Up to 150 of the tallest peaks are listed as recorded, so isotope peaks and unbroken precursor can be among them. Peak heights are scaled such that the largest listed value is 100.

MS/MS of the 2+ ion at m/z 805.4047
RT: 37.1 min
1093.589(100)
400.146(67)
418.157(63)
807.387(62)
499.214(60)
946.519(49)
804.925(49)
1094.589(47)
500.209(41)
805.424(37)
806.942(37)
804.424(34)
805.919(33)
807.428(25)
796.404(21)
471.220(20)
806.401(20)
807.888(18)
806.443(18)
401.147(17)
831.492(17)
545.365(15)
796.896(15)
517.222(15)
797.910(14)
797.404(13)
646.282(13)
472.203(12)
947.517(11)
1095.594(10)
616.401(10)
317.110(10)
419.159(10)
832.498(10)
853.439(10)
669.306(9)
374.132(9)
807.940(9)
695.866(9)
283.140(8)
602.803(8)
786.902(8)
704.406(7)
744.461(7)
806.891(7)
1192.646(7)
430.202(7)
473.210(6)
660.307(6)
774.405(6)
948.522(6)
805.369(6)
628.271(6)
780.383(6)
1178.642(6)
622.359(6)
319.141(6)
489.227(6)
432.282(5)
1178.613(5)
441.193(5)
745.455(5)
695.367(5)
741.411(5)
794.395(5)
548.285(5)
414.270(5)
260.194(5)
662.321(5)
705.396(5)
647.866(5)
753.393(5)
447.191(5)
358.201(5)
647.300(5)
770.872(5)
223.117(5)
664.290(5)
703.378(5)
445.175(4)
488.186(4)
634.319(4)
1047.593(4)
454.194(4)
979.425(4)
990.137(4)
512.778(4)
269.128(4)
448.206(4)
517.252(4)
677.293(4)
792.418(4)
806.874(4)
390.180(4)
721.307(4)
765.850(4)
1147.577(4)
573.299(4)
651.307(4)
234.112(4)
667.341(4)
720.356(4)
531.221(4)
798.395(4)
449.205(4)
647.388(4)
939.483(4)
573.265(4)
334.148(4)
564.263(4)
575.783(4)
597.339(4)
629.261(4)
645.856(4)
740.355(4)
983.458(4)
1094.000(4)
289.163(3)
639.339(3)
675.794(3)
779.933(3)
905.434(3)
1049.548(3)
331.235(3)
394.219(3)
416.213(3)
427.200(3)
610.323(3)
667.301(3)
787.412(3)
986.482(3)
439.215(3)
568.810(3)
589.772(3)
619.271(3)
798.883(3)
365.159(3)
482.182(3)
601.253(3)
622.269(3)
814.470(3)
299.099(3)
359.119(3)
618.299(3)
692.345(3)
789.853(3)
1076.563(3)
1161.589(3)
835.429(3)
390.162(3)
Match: SDNTVFDSQALTALK
Certainty: almost certain
Could also be: -
Mods: none | Chemical formula: C69H112N18O26 | Matched intensity: 41% | Backbone bonds with an ion: 11 of 14 | Observed mass: 1608.795 Da | Order not shown by the fragments: S1-N3, L14-K15
Annotated peaks: y2 = 260.194; b3-H2O = 299.099; b3 = 317.110; y3 = 331.235; a4 = 390.162; b4-H2O = 400.146; b4-H2O iso1 = 401.147; y4-H2O = 414.270; b4 = 418.157; b4 iso1 = 419.159; y4 = 432.282; internal VFDS = 449.205; a5 = 489.227; b5-H2O = 499.214; b5 = 517.222; y5 = 545.365; y6 = 616.401; b6-H2O = 646.282; b6 = 664.290; y13-H2O(2+) = 695.367; y13-NH3(2+) = 695.866; y7 = 744.461; precursor-H2O(2+) = 796.404; y8-NH3 = 814.470; y8 = 831.492; y8 iso1 = 832.498; y9 = 946.519; y9 iso1 = 947.517; y9 iso2 = 948.522; y10-NH3 = 1076.563; y10 = 1093.589; y10 iso1 = 1094.589; y10 iso2 = 1095.594; y11 = 1192.646

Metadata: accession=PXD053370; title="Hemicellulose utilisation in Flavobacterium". The sample was taken from Flavobacterium sp. F52. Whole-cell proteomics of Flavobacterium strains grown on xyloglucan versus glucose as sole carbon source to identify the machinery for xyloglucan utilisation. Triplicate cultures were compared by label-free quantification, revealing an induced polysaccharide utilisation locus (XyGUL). The protease here was trypsin. The data come from Orbitrap Fusion.